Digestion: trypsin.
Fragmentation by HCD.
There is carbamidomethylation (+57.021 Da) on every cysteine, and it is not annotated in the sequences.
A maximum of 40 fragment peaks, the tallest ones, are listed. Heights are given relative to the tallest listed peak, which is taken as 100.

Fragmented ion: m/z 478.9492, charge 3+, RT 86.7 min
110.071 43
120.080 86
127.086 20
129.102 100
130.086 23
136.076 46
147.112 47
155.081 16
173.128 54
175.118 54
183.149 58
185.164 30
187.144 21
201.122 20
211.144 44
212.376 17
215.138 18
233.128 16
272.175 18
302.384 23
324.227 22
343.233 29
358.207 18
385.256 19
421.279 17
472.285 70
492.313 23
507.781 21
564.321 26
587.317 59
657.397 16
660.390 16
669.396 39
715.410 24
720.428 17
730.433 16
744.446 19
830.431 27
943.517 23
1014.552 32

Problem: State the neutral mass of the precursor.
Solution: First m/z − 1.00728, then × 3: 1433.826 Da.

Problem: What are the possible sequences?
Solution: PPLIALDKDSPLR
Confidence: confident, 99%
Runners-up: none in contention

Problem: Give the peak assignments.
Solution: {"y1": 175.118, "int PLI": 324.227, "y6^2+": 358.207, "y3": 385.256, "b4": 421.279, "y4": 472.285, "b5": 492.313, "y9^2+": 507.781, "y10^2+": 564.321, "y5": 587.317, "y12-18^2+": 660.390, "y12^2+": 669.396, "y6": 715.410, "b7": 720.428, "y7": 830.431, "y8": 943.517, "y9": 1014.552}